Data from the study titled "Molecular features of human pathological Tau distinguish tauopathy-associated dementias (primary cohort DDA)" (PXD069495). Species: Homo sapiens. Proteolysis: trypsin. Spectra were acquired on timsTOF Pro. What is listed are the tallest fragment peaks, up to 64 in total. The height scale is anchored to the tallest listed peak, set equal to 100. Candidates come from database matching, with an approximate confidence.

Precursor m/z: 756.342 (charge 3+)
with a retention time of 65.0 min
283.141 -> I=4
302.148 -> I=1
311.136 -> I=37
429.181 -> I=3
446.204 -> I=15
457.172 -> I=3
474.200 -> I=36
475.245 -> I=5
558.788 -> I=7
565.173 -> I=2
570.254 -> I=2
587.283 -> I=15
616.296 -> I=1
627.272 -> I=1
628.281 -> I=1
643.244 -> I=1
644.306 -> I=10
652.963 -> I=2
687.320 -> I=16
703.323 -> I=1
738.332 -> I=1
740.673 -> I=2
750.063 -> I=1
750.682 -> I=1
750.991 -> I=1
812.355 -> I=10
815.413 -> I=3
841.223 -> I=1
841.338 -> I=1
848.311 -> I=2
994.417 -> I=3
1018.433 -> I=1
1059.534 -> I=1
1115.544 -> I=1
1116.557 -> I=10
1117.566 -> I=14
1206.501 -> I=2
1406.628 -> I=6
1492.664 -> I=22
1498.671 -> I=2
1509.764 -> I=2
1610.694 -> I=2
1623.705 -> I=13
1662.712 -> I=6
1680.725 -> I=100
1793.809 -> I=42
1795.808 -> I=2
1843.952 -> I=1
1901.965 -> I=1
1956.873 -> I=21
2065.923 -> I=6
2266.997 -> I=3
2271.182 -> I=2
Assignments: y3 +HYR = 475.25; y5 +PD = 687.32; y6 +K = 815.41; y8 +PF = 1059.53; y9 +G = 1116.56; y9++ = 558.79; y10++ +D = 616.30; y11++ +C[Propionamide] = 703.32; y12 +S = 1492.66; y13 +M = 1623.71; y13++ = 812.36; y14 +G = 1680.73; y15 +L = 1793.81; y16 +Y = 1956.87; y16+++ = 652.96; b3 +[Gln->pyro-Glu]-QAQ = 311.14; b4 +Y = 474.20; b5 +L = 587.28; b6 +G = 644.31; y14-H2O = 1662.71; b4-NH3 = 457.17; b5-NH3 = 570.25; b6-NH3 = 627.27; a3 = 283.14; a4 = 446.20; parent = 2267.00; int(GPF) = 302.15
Match: [Gln->pyro-Glu]-QAQYLGMSC[Propionamide]DGPFKPDHYR - 0.99
Theoretical neutral mass: 2265.9936 Da; Explained intensity: 86%; Bonds covered: 12 of 18; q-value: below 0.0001; Protein match: Adenosylhomocysteinase (AHCY, P23526); Residues: 413-431; Neutral mass: 2266.004 Da; Order not shown by the fragments: Q1-Q3, P12-F13, P15-D16, H17-R19